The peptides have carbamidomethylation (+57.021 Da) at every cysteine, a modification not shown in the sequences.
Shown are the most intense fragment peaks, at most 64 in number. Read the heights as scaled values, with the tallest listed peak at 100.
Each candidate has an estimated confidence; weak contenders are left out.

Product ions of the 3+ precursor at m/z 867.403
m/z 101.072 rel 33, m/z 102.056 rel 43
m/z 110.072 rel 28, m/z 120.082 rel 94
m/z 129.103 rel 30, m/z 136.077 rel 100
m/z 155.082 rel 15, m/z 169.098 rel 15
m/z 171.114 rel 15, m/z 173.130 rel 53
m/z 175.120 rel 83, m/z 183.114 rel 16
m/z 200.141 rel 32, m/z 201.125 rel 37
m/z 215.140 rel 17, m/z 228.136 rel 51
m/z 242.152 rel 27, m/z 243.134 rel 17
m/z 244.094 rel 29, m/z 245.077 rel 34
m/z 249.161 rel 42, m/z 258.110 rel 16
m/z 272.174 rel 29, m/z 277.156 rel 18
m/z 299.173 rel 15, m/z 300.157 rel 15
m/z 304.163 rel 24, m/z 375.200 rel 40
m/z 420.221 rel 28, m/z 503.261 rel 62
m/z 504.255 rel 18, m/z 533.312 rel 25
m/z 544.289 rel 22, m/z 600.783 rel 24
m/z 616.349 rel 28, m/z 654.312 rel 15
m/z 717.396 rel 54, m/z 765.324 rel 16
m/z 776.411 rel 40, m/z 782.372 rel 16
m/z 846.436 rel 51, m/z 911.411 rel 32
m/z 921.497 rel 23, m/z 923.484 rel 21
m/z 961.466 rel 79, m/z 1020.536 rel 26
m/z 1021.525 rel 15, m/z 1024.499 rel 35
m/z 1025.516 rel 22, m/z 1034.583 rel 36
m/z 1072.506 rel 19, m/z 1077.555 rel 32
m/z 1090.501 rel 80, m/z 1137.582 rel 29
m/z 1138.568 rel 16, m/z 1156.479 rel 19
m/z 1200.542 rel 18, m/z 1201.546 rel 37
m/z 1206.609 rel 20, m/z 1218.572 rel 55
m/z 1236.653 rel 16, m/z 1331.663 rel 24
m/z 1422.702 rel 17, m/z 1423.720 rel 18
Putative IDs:
- LYNENMFDELLQEDETIQAER, 99%
Theoretical neutral mass: 2599.1748 Da
Matched intensity: 58%
Cleavages seen: 14 of 20
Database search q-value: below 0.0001
Protein match: dynamin GTPase (DNM1, A0A1D8PKC9)
Protein's organism: Candida albicans
Order taken from the database: L1-Y2, N3-M6, F7-E9
Identified fragments: 136.077 Y immonium; 120.082 F immonium; 175.120 y1; 1090.501 y9; 961.466 y8; 503.261 y4; 1218.572 y10; 717.396 y6; 846.436 y7; 102.056 E immonium; 249.161 a2; 375.200 y3; 1201.546 y10-NH3; 245.077 int(DE); 101.072 Q immonium; 244.094 int(NE); 616.349 y5; 242.152 int(LQ); 600.783 y10-H2O++; 1331.663 y11; 304.163 y2; 1072.506 y9-H2O; 1156.479 b9; 277.156 b2; 1200.542 y10-H2O; 215.140 int(TI); 243.134 int(EL); 258.110 int(QE); 765.324 b6; 300.157 y5-NH3++

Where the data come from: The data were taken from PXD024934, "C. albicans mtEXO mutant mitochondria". The sample was prepared from Candida albicans. Conditions of this sample: material: isolated mitochondria; extract: FASP trypsin digest. Protease: trypsin. Note that the data were acquired on LTQ Orbitrap Elite with HCD fragmentation.